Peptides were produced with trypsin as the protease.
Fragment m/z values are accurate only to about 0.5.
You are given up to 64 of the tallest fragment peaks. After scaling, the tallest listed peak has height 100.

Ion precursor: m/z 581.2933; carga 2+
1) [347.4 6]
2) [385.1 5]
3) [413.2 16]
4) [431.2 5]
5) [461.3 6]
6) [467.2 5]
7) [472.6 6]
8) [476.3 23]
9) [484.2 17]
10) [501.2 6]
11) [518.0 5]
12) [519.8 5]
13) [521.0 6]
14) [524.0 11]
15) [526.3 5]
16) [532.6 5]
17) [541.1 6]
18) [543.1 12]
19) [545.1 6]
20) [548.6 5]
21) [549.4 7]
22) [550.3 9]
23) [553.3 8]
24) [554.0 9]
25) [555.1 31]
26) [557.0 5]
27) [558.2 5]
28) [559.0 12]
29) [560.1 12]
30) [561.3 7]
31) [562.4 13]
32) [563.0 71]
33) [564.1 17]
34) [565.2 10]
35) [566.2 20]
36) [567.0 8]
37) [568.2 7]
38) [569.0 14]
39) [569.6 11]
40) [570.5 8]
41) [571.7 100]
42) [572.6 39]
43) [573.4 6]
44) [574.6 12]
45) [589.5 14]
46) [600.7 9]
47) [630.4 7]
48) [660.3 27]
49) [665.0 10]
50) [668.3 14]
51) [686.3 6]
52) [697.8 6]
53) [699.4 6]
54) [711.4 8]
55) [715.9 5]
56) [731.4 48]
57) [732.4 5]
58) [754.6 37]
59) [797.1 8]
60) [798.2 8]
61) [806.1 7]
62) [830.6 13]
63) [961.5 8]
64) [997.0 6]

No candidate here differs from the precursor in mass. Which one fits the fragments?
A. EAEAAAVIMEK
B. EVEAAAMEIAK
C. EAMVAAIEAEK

EAMVAAIEAEK, choice C. Count of matched b and y ions: 4 for A, 2 for B and 10 for C.

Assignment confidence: confident, 99%
Annotation: y3 347.4, b4-H2O 413.2, b4 431.2, y4 476.3, b5-H2O 484.2, y5 589.5, y6 660.3, b7-H2O 668.3, b7 686.3, y7 731.4, y7 isotope 732.4, y8 830.6, y9 961.5